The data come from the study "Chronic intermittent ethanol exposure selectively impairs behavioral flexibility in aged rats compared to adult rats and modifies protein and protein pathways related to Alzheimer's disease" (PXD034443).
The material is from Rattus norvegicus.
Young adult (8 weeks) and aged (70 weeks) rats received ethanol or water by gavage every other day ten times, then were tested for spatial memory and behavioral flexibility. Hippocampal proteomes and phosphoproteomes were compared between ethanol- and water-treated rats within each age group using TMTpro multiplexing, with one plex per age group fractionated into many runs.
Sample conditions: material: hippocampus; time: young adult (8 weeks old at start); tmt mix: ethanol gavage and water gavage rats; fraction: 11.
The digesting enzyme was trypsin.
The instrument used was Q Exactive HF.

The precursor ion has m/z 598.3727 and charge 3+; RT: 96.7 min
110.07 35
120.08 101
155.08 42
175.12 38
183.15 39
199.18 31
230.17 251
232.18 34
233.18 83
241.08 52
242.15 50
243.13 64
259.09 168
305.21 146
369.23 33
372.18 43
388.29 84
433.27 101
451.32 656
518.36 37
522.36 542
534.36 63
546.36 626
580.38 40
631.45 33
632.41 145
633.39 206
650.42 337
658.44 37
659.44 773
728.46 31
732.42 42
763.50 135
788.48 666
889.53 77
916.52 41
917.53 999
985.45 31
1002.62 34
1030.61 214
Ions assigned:
241.08  int(EE-H2O)
242.15  int(LQ)
243.13  int(IE)
259.09  int(EE)
305.21  cleaved tag
372.18  int(IEE)
433.27  b2
451.32  y1
518.36  a3
522.36  y2
546.36  b3
631.45  a4
632.41  y3-H2O
633.39  y3-NH3
650.42  y3
659.44  b4
763.50  y4
788.48  b5
889.53  a6
917.53  b6
1002.62  a7
1030.61  b7
Candidate sequences: {"[+304.2071]-GALIEELLQAK[+304.2071]": "very high"}
Modified residues: a TMTpro tag on the N-terminus and a TMTpro tag on K11
Error: +0.4 ppm
Intensity explained: 85%
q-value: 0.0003
Source protein: Cingulin-like 1 (Cgnl1, A0ABK0LKA5)
Taxon: Rattus norvegicus
Measured neutral mass: 1792.096 Da